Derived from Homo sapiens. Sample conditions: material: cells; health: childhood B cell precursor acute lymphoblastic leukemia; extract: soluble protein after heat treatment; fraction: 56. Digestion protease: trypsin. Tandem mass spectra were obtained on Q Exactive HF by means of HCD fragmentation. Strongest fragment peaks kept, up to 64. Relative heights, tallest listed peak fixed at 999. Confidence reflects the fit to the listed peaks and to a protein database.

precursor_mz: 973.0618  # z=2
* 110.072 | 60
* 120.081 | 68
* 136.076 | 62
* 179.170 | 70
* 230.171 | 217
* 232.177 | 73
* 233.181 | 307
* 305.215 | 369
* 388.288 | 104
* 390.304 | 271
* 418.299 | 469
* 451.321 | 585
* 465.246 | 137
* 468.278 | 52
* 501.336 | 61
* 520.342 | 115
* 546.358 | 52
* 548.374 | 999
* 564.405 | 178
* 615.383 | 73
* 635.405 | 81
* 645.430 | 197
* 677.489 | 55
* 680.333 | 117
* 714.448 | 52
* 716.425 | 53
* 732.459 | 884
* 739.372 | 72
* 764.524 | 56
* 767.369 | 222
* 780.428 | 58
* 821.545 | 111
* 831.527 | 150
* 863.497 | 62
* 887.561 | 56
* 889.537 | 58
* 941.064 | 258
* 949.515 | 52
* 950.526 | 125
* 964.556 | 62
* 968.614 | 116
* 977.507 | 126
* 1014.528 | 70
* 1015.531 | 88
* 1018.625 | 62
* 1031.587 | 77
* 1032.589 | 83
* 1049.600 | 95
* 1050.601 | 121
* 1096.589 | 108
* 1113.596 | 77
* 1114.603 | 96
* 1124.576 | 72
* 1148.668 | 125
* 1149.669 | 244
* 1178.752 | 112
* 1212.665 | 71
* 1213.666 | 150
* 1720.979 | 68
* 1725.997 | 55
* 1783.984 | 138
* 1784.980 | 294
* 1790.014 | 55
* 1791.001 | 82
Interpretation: [+304.2071]-C[+57.0215]TNSPIFGSILK[+304.2071], almost certain, 99%
Mods: a TMTpro tag on the N-terminus, carbamidomethylation on C1 and a TMTpro tag on K12
Formula: C75[13C]14H147N17[15N]4O24S
Precursor mass error: +4.7 ppm
Intensity explained: 25%
Cleavages seen: 9 of 11
From protein: Zinc finger protein 423 (ZNF423, Q2M1K9)
Location: 568-579
Species: Homo sapiens
Precursor neutral mass: 1944.109 Da
Explained peaks: 120.081 (imm(F)) | 305.215 (intact tag) | 451.321 (y1) | 465.246 (b1) | 564.405 (y2) | 677.489 (y3) | 680.333 (b3) | 739.372 (a4) | 764.524 (y4) | 767.369 (b4) | 821.545 (y5) | 949.515 (a6) | 968.614 (y6) | 977.507 (b6) | 1124.576 (b7) | 1178.752 (y8)
Likely also present: [+304.2071]-IM[+15.9949]NTFSVVPSPK[+304.2071] (2+, m/z 972.56): 548.374 (y2) | 635.405 (y3) | 732.459 (y4) | 780.428 (b4) | 831.527 (y5) | 1014.528 (b6) | 1113.596 (b7) | 1212.665 (b8)